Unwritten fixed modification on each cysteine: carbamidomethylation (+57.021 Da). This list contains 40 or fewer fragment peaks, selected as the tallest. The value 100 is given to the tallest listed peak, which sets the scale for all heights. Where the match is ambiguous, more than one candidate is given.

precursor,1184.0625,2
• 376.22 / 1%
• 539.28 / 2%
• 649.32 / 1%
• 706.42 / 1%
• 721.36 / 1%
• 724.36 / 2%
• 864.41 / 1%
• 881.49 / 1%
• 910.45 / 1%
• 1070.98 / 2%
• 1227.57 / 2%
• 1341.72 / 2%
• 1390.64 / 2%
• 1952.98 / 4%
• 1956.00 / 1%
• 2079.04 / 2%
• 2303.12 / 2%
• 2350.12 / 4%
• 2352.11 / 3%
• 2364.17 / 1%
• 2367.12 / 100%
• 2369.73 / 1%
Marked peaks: 2367.12: p, 1390.64: y13, 539.28: y5, 724.36: y7, 1227.57: y12, 1070.98: y21 2+, 864.41: b9, 376.22: y4, 649.32: b6
Suggested sequence: ILM[Oxidation]TSSASGIYGNFGQANYSAAK
Chance of being right: 90%
Theoretical neutral mass: 2366.1213 Da | Explained intensity: 83% | Bond coverage: 8 of 22 | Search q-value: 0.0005 | Species: Mus musculus | Neutral mass: 2366.110 Da | Stretches of unproven order: M3-S6, A7-G9, G12-Q16, A17-N18, S20-K23

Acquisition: The sample was sourced from Mus musculus. Sample conditions: treatment: proximity-dependent biotinylation of Lima1 interactors; extract: anti-biotin antibody enrichment of biotinylated peptides. Cleaved with trypsin. Spectrometer: timsTOF Pro. Fragment m/z values are singly charged equivalents where a charge could be assigned, and as recorded otherwise.